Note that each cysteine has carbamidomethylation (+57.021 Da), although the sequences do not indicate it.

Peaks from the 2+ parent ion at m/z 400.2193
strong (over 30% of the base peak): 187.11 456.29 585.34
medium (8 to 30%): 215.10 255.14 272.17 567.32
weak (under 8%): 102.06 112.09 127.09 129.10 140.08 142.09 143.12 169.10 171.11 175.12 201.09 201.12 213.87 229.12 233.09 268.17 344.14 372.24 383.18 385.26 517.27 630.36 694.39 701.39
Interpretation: DVEAIPR
ID confidence: very strong, 99%
Modified residues: none
Formula: C34H58N10O12
Error: +0.6 ppm
Share of listed intensity explained: 87%
Measured neutral mass: 798.424 Da
Order not shown by the fragments: D1-V2
Matched peaks:
102.06 imm E
112.09 imm R-NH3
175.12 y1
187.11 a2
201.09 EA internal
201.12 VE-CO internal
215.10 b2
229.12 VE internal
255.14 y2-NH3
272.17 y2
344.14 b3
385.26 y3
456.29 y4
567.32 y5-H2O
585.34 y5

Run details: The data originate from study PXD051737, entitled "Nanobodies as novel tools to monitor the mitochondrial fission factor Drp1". Sampled organism(s): Homo sapiens. The digesting enzyme was trypsin. Instrument = Q Exactive HF. Multiply charged fragments may be listed at their singly charged m/z, since the data were charge-deconvoluted.